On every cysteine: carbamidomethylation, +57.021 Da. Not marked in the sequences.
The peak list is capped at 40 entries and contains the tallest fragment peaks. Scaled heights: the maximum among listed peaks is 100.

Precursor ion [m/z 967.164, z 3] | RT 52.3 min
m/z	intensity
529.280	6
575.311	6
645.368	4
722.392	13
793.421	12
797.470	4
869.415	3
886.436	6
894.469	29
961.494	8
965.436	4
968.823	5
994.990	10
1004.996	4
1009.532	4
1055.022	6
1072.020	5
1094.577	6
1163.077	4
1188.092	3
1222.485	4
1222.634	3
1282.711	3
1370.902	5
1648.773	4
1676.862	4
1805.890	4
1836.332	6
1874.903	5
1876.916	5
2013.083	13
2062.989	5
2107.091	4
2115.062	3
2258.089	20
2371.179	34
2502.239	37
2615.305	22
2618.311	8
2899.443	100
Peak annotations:
ion	m/z
b5	529.28
y5	575.31
y6	722.39
y7	793.42
b8-NH3	869.42
b8	886.44
y8	894.47
prec-NH3+++	961.49
b18-NH3++	994.99
y19++	1072.02
y10	1094.58
b21++	1163.08
b15	1676.86
b16	1805.89
b17-H2O	1874.90
y20	2258.09
y21	2371.18
y22	2502.24
y23	2615.31
prec	2899.44
Call: ANVLMLDEPTNHLDLESITAFNNSLK (confidence 90%)
Molecular formula: C126H203N33O43S
Calculated mass: 2898.4433 Da
Share of listed intensity explained: 78%
Precursor neutral mass: 2898.470 Da
Residues whose order the peaks leave open: A1-V3, P9-L15, S17-I18, N22-K26

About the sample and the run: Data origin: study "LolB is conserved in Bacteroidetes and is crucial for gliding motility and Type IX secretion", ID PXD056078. This sample is of Flavobacterium johnsoniae origin. Proteolysis was carried out with trypsin. Instrument for these spectra: timsTOF Pro.